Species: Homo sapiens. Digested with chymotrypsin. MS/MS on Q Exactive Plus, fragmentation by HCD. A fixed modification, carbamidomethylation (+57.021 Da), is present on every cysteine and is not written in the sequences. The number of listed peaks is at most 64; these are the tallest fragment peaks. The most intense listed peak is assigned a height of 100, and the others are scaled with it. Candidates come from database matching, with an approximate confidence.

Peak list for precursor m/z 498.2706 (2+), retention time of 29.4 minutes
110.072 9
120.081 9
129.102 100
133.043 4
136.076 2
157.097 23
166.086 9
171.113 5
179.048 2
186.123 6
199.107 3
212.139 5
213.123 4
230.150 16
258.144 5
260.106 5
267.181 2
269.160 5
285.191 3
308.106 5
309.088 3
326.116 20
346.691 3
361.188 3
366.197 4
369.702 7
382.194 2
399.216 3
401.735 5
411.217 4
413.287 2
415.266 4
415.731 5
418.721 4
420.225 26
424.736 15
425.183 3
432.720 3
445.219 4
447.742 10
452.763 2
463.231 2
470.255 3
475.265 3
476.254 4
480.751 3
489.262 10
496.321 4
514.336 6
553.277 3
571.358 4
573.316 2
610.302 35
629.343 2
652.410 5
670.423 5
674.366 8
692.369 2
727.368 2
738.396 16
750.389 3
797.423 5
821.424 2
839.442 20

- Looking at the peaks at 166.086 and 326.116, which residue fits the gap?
  The step is 160.030; cysteine (C) with carbamidomethylation has residue mass 160.031 and matches it.

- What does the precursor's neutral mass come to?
  Using (m/z − 1.00728) × 2, the mass is 994.527 Da.

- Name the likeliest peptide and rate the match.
  GVTKGKVCF
How sure: very high, 99%
Also possible: none found

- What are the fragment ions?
  120.08 = imm. F; 129.10 = a2; 133.04 = imm. C(cam); 157.10 = b2; 166.09 = y1; 186.12 = internal KG; 230.15 = a3; 258.14 = b3; 260.11 = internal VC; 285.19 = internal GKV; 308.11 = y2-H2O; 326.12 = y2; 361.19 = y6-NH3^2; 369.70 = y6^2; 411.22 = y7-H2O^2; 413.29 = internal KGKV; 415.27 = internal TKGK; 415.73 = b8^2; 420.23 = y7^2; 425.18 = y3; 445.22 = internal GKVC; 489.26 = parent-H2O^2; 553.28 = y4; 571.36 = b6; 610.30 = y5; 652.41 = b7-H2O; 670.42 = b7; 738.40 = y6; 839.44 = y7

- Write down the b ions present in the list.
  b2, b3, b6, b7 and b8.

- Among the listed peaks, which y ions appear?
  y1, y2, y3, y4, y5, y6 and y7.

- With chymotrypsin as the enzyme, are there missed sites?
  It has none.

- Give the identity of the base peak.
  The identity of the m/z 129.102 peak is a2: the first 2 residues (GV), charge 1+, minus CO.